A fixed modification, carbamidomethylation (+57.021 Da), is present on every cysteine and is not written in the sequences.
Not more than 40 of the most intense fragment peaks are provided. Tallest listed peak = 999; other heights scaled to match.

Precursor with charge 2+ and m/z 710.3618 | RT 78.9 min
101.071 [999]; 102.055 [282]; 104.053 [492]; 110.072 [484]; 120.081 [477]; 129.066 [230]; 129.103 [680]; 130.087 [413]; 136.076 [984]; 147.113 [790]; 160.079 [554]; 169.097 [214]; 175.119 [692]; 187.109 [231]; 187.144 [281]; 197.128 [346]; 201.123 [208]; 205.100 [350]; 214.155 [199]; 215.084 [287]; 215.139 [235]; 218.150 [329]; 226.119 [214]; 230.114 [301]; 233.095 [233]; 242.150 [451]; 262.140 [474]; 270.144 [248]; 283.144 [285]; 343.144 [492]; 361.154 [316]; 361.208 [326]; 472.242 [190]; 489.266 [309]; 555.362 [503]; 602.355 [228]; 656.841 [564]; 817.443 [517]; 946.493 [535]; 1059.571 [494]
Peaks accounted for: imm. Q = 101.07, imm. E = 102.06, imm. M = 104.05, y1-H2O = 129.10, y1-NH3 = 130.09, y1 = 147.11, a2 = 205.10, b2-H2O = 215.08, b2 = 233.10, y2 = 262.14, b3-H2O = 343.14, b3 = 361.15, y3 = 361.21, y4-NH3 = 472.24, y4 = 489.27, y5 = 602.36, y7 = 817.44, y8 = 946.49, y9 = 1059.57
Hits:
#1 MTQLESQLQVDK (very strong)
Modified residues: none; Chemical formula: C59H102N16O22S; Monoisotopic mass: 1418.7075 Da; Bond coverage: 9 of 11; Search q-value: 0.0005

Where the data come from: Organisms in this study: Caenorhabditis elegans and Homo sapiens. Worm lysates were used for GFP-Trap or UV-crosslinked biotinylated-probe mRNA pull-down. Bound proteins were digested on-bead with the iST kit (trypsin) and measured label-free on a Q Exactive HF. Enzyme used for proteolysis: trypsin. Acquired on Q Exactive HF with HCD.